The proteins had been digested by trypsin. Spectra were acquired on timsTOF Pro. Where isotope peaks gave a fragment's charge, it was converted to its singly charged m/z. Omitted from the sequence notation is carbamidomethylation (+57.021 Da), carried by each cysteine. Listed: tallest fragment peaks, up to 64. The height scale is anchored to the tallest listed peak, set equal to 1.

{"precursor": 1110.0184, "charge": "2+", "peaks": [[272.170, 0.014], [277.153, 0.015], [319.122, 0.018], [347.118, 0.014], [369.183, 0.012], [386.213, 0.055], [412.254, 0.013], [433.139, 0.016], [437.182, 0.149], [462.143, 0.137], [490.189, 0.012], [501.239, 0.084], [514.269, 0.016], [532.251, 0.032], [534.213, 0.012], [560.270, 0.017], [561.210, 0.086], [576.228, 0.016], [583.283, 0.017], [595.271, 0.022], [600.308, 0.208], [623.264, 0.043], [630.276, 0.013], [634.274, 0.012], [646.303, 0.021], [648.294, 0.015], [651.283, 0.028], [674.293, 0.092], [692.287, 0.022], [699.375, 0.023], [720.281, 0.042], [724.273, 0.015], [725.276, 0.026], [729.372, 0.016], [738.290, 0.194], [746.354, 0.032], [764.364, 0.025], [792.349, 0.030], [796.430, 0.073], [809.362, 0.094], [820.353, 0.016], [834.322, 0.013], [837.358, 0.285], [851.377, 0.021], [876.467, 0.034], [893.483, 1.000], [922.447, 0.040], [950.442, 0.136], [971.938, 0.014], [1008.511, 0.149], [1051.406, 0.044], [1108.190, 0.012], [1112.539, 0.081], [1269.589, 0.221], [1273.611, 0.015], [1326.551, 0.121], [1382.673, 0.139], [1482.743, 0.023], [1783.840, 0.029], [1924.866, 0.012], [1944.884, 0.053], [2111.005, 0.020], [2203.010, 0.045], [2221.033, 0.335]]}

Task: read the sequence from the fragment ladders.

Charge 2+ and m/z 1110.0184 put the neutral mass of the precursor at 2218.022 Da.

y ladder (C-terminus first), start = water + proton (19.018):
y2 272.170: +253.152 = a gap, perhaps P + R
y3 386.213: +114.043 = N
y4 501.239: +115.026 = D
y5 600.308: +99.069 = V
y6 699.375: +99.067 = V
y7 796.430: +97.055 = P
y8 893.483: +97.053 = P
y9 1008.511: +115.028 = D
y11 1269.589: +261.078 = a gap, perhaps C(+57.02) + T, or M(+15.99) + N
y12 1382.673: +113.084 = L/I
Final y -> MH+: 836.36 = a gap that this step does not resolve

b-ion ladder, read starting at the N-terminus, from a single proton (1.007):
b2 277.153: +276.146 = a gap, perhaps L/I + Y
b3 437.182: +160.029 = C(+57.02)
b4 623.264: +186.082 = W
b5 738.290: +115.026 = D
b6 837.358: +99.068 = V
b7 950.442: +113.084 = L/I
b ion 1326.551: +376.109 = a gap that this step does not resolve

The steps fix {276.146}CWDVL{261.078}DPPVVDN{253.152}, where a mass stands for residues that they leave open. L is written for L/I.

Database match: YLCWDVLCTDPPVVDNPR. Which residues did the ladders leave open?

276.146: YL, 276.147 by calculation
261.078: C[Carbamidomethyl]T, 261.078 by calculation
253.152: PR, 253.154 by calculation
The peptide's calculated mass is 2218.019 Da.

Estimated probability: 99%
Explained peaks: 272.17 [y2]; 277.15 [b2]; 319.12 [int CW-CO]; 347.12 [int CW]; 369.18 [y3-NH3]; 386.21 [y3]; 437.18 [b3]; 462.14 [int CWD]; 501.24 [y4]; 514.27 [int WDVL]; 561.21 [int CWDV]; 583.28 [y5-NH3]; 595.27 [a4]; 600.31 [y5]; 623.26 [b4]; 699.38 [y6]; 720.28 [b5-H2O]; 738.29 [b5]; 796.43 [y7]; 809.36 [a6]; 837.36 [b6]; 876.47 [y8-NH3]; 893.48 [y8]; 922.45 [a7]; 950.44 [b7]; 971.94 [y16++]; 1008.51 [y9]; 1269.59 [y11]; 1326.55 [b10]; 1382.67 [y12]; 1924.87 [y16-H2O]